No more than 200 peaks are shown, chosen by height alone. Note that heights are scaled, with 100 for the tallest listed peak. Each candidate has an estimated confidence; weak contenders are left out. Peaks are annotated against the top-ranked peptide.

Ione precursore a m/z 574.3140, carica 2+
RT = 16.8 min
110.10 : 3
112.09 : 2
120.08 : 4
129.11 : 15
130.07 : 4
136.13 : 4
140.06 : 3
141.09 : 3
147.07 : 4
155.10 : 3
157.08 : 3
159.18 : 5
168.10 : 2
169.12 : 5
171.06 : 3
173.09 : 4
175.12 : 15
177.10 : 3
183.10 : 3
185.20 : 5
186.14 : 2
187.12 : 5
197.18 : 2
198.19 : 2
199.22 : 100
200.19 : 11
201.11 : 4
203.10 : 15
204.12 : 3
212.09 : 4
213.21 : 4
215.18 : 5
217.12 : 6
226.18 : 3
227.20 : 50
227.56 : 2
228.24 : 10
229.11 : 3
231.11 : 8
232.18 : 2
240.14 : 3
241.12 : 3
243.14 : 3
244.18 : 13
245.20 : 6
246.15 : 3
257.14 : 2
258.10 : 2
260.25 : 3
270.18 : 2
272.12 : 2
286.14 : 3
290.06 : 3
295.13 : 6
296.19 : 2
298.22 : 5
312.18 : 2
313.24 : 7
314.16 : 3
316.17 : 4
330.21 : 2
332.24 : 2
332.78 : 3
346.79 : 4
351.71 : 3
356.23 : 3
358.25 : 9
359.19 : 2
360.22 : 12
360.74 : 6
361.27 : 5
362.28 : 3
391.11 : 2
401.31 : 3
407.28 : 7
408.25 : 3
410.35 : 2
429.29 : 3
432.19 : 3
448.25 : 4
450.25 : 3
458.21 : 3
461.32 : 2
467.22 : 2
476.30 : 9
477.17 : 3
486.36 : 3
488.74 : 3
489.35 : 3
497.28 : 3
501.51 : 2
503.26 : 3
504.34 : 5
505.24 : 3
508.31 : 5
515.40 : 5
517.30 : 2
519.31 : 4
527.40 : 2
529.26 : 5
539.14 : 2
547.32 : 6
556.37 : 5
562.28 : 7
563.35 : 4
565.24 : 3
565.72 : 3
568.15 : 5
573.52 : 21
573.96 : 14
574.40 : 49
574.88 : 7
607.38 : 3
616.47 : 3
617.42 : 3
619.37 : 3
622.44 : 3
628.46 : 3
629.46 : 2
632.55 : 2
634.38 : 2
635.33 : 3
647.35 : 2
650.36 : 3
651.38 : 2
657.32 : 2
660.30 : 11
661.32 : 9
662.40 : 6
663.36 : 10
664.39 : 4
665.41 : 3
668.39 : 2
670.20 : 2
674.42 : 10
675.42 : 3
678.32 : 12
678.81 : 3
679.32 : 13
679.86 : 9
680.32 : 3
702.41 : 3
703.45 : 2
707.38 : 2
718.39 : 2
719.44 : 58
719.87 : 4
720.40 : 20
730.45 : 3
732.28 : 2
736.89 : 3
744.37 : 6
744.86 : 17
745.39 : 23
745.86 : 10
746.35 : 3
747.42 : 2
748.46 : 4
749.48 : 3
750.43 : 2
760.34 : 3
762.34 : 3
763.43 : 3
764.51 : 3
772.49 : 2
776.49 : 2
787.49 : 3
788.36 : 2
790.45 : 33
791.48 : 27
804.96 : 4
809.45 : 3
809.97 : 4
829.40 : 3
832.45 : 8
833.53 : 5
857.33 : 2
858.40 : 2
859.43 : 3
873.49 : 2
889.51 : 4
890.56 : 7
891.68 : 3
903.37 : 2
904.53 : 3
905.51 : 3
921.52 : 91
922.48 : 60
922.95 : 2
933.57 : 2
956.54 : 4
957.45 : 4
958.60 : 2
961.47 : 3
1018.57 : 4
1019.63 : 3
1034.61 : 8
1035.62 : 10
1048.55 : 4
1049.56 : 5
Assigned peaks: 129.11 = y1-H2O+; 136.13 = immonium Y; 199.22 = a2+; 227.20 = b2+; 244.18 = y2+; 330.21 = a3+; 358.25 = b3+; 359.19 = b3+ iso1; 360.22 = y6++; 401.31 = a4+; 407.28 = y3+; 408.25 = y3+ iso1; 429.29 = b4+; 719.44 = y6+; 790.45 = y7+; 921.52 = y8+; 922.48 = y8+ iso1; 1034.61 = y9+
Call: IIMAPNTYPK (confidence 0.99)
PTMs: none
Monoisotopic mass: 1146.6107 Da
Error: +2.4 ppm
Explained intensity: 35%
Cleavages seen: 6 of 9
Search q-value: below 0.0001
Species: Nitrosopumilus maritimus
Stretches of unproven order: P5-T7, P9-K10

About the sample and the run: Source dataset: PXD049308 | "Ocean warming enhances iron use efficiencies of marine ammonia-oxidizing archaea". The sample analysed here came from Nitrosopumilus maritimus SCM1. Enzyme: trypsin. Data were collected on Orbitrap Fusion. MS2 resolution: low (0.5 m/z tolerance).